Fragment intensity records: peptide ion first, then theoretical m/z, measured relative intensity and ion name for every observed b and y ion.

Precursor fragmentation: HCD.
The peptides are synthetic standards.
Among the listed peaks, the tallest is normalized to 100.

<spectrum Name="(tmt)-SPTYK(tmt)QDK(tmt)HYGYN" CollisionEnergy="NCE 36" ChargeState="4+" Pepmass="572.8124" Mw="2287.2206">
<moz>133.061 296.124 317.202 353.146 505.766 515.303 516.209 518.316 545.994 582.345 591.680 639.858 646.035 653.268 658.016 665.042 678.366 719.396</moz>
<RelativeIntensity>13 8 9 2 6 8 5 12 87 43 100 42 8 3 5 15 1 4</RelativeIntensity>
<ann>"y1" "y2" "b1" "y3" "y6^2" "b3" "y4" "b5^2" "b8^3" "b6^2" "b9^3" "b7^2" "b10^3" "y5" "y12^3" "b11^3" "b4" "b12^3"</ann>
</spectrum>

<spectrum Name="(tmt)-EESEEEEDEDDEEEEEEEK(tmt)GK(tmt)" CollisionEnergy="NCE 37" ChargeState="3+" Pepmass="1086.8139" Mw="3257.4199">
<moz>359.213 376.276 395.781 433.297 488.255 524.824 575.287 589.345 653.866 704.330 718.388 782.909 790.555 833.373 847.430 904.944 919.598 962.415 1026.979 1048.640 1084.492 1091.458 1149.013 1177.683 1206.485 1213.535 1306.725 1335.527 1386.093 1413.572 1435.768 1442.083 1450.554 1565.581 1693.853 1694.624 1808.880 1823.666 1923.907 1952.709</moz>
<RelativeIntensity>88 36 37 89 89 29 49 28 27 91 23 16 33 100 35 28 24 87 17 22 6 46 4 18 78 4 16 18 3 3 10 3 30 29 3 8 3 6 2 3</RelativeIntensity>
<ann>"b1" "y1" "y3^2" "y2" "b2" "y5^2" "b3" "y6^2" "y7^2" "b4" "y8^2" "y9^2" "y3" "b5" "y10^2" "y11^2" "y4" "b6" "y13^2" "y5" "y14^2" "b7" "y15^2" "y6" "b8" "y16^2" "y7" "b9" "y19^2" "b19^2" "y8" "b20^2" "b10" "b11" "y10" "b12" "y11" "b13" "y12" "b14"</ann>
</spectrum>

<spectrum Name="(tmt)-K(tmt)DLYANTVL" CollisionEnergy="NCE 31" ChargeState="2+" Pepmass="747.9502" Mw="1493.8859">
<moz>231.170 489.805 525.323 582.345 587.428 632.869 682.403 702.455 815.539 978.602 1049.640 1163.682 1264.730</moz>
<RelativeIntensity>6 16 18 57 2 100 37 6 2 3 3 3 1</RelativeIntensity>
<ann>"y2" "b4^2" "b5^2" "b6^2" "b1" "b7^2" "b8^2" "b2" "b3" "b4" "b5" "b6" "b7"</ann>
</spectrum>

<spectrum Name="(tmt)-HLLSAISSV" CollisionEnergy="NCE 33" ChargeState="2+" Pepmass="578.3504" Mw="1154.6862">
<moz>118.086 205.118 292.150 340.718 367.229 376.237 432.779 476.295 480.313 519.811 593.397 680.429 751.466 864.550 951.582</moz>
<RelativeIntensity>9 36 14 45 87 64 12 17 23 3 26 23 100 39 10</RelativeIntensity>
<ann>"y1" "y2" "y3" "b4^2" "b1" "b5^2" "b6^2" "b7^2" "b2" "b8^2" "b3" "b4" "b5" "b6" "b7"</ann>
</spectrum>

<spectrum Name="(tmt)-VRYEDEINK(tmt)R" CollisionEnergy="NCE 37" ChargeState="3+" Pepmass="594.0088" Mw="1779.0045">
<moz>175.119 243.174 266.692 323.714 329.239 380.256 389.226 444.777 446.740 485.340 502.290 511.261 532.377 648.343 726.394 759.504 777.446 803.454 888.546 892.473 1021.515 1248.642 1295.679</moz>
<RelativeIntensity>37 3 12 4 4 42 4 100 27 5 13 10 2 7 3 2 8 43 8 52 12 3 2</RelativeIntensity>
<ann>"y1" "b2^2" "y2^2" "y3^2" "b1" "y4^2" "b4^2" "y5^2" "b5^2" "b2" "y6^2" "b6^2" "y2" "y8^2" "y9^2" "y4" "b4" "b9^2" "y5" "b5" "b6" "b8" "y8"</ann>
</spectrum>

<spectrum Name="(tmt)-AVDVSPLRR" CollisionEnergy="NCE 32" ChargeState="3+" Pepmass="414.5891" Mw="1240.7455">
<moz>175.119 271.182 301.207 314.698 331.220 364.232 400.276 421.746 444.304 471.280 515.303 534.324 541.357 614.371 628.389 701.403 727.457 911.540</moz>
<RelativeIntensity>21 14 9 9 1 45 12 1 2 3 100 4 13 17 5 6 1 1</RelativeIntensity>
<ann>"y1" "y4^2" "b1" "y5^2" "y2" "y6^2" "b2" "y7^2" "y3" "y8^2" "b3" "b8^2" "y4" "b4" "y5" "b5" "y6" "b7"</ann>
</spectrum>